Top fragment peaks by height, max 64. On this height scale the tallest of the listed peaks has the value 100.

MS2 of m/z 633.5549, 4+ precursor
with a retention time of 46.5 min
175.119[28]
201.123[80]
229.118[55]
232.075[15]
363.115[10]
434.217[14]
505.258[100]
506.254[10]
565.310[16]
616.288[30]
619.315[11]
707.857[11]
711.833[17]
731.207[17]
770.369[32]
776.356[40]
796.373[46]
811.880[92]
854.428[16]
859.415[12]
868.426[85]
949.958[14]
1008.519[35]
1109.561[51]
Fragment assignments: y1 (175.119), y3 (434.217), y4 (505.258), y6 (796.373), y9 (1109.561), b12^2+ (711.833), b13^2+ (776.356), b14^2+ (811.880), b15^2+ (868.426), b16^2+ (949.958), y5-NH3 (616.288), b15-H2O^2+ (859.415), int. AC(+57.02) (232.075)
Sequence: SREEAQAK(+114.04)AHEAEALYQAC(+57.02)VR (high, 90%)
Mods: a diglycine remnant of ubiquitin on K8 and carbamidomethylation on C19
Elemental formula: C104H167N35O37S
Monoisotopic mass: 2530.1983 Da
Intensity explained: 65%
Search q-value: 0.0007
Order not shown by the fragments: S1-A12, C19-V20

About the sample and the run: The sample comes from Mus musculus. Digestion: trypsin. The mass spectrometer used was Q Exactive, with HCD as the fragmentation method.